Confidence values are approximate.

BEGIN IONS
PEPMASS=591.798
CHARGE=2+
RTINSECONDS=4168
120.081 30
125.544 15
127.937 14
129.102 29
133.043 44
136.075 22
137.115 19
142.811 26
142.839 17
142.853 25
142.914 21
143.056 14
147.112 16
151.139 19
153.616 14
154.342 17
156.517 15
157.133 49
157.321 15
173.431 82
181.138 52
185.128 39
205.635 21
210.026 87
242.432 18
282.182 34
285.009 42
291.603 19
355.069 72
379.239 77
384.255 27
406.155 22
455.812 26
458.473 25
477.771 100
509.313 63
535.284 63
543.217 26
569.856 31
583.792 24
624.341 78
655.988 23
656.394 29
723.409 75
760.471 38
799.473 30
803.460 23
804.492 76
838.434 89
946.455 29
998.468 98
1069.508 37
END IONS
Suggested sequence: LAC(cam)DVDQVTR(+6)
Probability correct: 99%
Calculated mass: 1181.5806 Da | Protein's organism: Homo sapiens | Measured neutral mass: 1181.581 Da | Stretches of unproven order: Q7-V8
Ions assigned: 998.47 is y8, 838.43 is y7, 624.34 is y5, 723.41 is y6, 509.31 is y4, 181.14 is y1, 157.13 is a2, 133.04 is C(cam) immonium, 185.13 is b2, 1069.51 is y9, 282.18 is y2

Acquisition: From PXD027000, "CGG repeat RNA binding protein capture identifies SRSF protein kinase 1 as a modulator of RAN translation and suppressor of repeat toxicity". The biological material was derived from Homo sapiens. Experimental condition: strain: HEK293T; material: cells; extract: FLAG pull-down of PP7-tagged RNA. The enzyme used for digestion was trypsin. MS instrument: Orbitrap Fusion | fragmentation: HCD.